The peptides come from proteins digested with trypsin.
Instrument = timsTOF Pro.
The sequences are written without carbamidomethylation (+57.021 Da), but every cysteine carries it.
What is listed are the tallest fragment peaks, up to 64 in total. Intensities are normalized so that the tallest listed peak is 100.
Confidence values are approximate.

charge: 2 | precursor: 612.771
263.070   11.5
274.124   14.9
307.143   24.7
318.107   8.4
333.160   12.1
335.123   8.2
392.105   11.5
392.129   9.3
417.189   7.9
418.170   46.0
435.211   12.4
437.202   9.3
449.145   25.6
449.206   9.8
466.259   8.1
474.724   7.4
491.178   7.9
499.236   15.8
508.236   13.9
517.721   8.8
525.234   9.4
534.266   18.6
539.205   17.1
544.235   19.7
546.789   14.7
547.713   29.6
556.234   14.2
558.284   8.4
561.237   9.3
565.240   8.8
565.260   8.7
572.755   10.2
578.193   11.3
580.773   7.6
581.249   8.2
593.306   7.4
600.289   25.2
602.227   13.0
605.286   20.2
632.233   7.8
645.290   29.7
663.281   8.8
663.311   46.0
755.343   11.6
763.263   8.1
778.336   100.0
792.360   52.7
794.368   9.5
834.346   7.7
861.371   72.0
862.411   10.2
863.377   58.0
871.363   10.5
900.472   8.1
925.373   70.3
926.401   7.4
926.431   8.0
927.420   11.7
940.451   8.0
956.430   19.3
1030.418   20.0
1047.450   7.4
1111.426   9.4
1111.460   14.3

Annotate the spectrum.
307.143,y2 +CK
534.266,y4 +VQ
663.311,y5 +E
778.336,y6 +D
925.373,y7 +M[+15.9949]
1111.460,y8 +W
556.234,y8(2+)
417.189,y3-18
418.170,y3-17
645.290,y5-18
861.371,y7-64
1047.450,y8-64
547.713,y8-17(2+)
580.773,precursor-64(2+)
449.145,int. WM[+15.9949]D
491.178,int. M[+15.9949]DEV
578.193,int. WM[+15.9949]DE

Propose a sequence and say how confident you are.
IWM[+15.9949]DEVQCK, 0.99

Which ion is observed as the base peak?
For m/z 778.336, the assignment is y6: the last 6 residues (DEVQCK), charge 1+.